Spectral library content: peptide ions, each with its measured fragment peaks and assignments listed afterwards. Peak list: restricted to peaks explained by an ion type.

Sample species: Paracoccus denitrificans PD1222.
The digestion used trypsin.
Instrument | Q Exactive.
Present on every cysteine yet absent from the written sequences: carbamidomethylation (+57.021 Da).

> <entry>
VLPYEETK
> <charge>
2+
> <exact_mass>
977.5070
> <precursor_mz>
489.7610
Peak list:
70.066 [52] imm P,
72.082 [56] imm V,
84.082 [6] imm K-NH3,
86.097 [61] imm L/I,
129.102 [9] y1-H2O,
130.086 [4] y1-NH3,
136.076 [4] imm Y,
147.113 [7] y1,
185.165 [100] a2,
213.160 [27] b2,
230.150 [3] y2-H2O,
233.129 [20] internal-PY-CO,
248.161 [20] y2,
259.093 [2] internal-EE,
261.123 [13] internal-PY,
293.114 [3] internal-YE,
342.129 [2] internal-EET-H2O,
359.195 [4] y3-H2O,
360.141 [2] internal-EET,
377.203 [6] y3,
383.685 [47] y6++,
390.166 [11] internal-PYE,
422.158 [3] internal-YEE,
506.247 [15] y4,
519.208 [14] internal-PYEE,
620.258 [4] internal-PYEET,
669.308 [23] y5,
748.355 [4] y6-H2O,
766.362 [58] y6
Conf.: 99%